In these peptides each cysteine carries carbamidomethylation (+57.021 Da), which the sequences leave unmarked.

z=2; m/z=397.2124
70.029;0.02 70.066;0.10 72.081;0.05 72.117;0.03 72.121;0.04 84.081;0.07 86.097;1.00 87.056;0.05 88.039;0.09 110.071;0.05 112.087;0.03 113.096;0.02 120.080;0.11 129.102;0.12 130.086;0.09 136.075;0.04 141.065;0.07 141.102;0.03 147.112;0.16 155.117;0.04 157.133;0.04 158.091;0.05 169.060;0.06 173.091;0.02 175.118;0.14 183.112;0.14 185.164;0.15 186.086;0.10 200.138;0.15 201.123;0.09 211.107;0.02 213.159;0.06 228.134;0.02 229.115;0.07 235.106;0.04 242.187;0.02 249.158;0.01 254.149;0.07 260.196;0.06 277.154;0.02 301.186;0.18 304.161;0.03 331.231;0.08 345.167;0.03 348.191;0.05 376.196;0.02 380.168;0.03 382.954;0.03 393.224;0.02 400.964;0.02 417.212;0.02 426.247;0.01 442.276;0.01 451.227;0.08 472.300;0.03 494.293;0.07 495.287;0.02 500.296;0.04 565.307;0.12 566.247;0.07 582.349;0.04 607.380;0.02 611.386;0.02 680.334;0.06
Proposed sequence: LDATFAR, 0.90
Modified residues: none | Bonds covered: 4 of 6 | From protein: Tryptophan synthase alpha chain (trpA, A0A0K2GCL9) | Organism: Nitrospira moscoviensis | Precursor neutral mass: 792.410 Da | Residues the ladder does not order: A3-T4, F5-A6
Ion assignments: y1 at 175.118; y3 at 393.224; y5 at 565.307; y6 at 680.334; b2 at 229.115; y1-NH3 at 158.091; y3-NH3 at 376.196; b2-H2O at 211.107; a2 at 201.123; Imm-L/I at 86.097; Imm-D at 88.039; Imm-R-NH3 at 112.087; Imm-F at 120.080

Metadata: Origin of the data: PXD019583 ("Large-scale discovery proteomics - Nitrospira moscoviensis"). The material is from Nitrospira moscoviensis. Sample details: run type: fraction series; strain: M-1; genome: NZ_CP011801.1; material: cells; medium: NOB mineral salts medium with nitrite; setting: membrane bioreactor, steady state; extract: soluble protein fraction, high pH reversed-phase fractionated; fraction: high pH fraction 8. Digested with trypsin. Spectrometer: Q Exactive.